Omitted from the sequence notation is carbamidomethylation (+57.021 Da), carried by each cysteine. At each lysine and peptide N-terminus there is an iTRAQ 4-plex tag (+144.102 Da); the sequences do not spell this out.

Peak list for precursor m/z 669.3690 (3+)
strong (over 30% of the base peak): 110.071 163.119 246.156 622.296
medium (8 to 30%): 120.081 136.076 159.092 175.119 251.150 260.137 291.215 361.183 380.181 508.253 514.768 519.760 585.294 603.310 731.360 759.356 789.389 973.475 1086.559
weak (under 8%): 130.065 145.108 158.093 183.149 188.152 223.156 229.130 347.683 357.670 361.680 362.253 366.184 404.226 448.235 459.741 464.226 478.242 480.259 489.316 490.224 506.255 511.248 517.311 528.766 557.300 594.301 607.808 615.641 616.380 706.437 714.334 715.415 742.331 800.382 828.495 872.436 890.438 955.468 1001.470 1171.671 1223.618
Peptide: TMAHHLTEILGEQLLR [confident, 99%]
Modified residues: only the fixed ones; Chemical formula: C85[13C]3H148N25[15N]O25S; Monoisotopic mass: 2005.0901 Da; Precursor error: -2.4 ppm; Share of listed intensity explained: 35%; Cleavages seen: 8 of 15; Taxon: Mus musculus; Order taken from the database: M2-A3, T7-I9, G11-L15
Assignments: immonium H (110.071); cleaved tag (145.108); y1-NH3 (158.093); y1 (175.119); b1 (246.156); b5++ (361.680); b3 (448.235); b7-H2O++ (459.741); a4 (557.300); b4 (585.294); y6 (715.415); y7 (828.495); y10 (1171.671)

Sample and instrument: In terms of species, the sample is from Mus musculus. The sample: material: sperm; itraq mix: Cmtm4 knockout and wild type. Digestion protease: trypsin. The instrument was Q Exactive.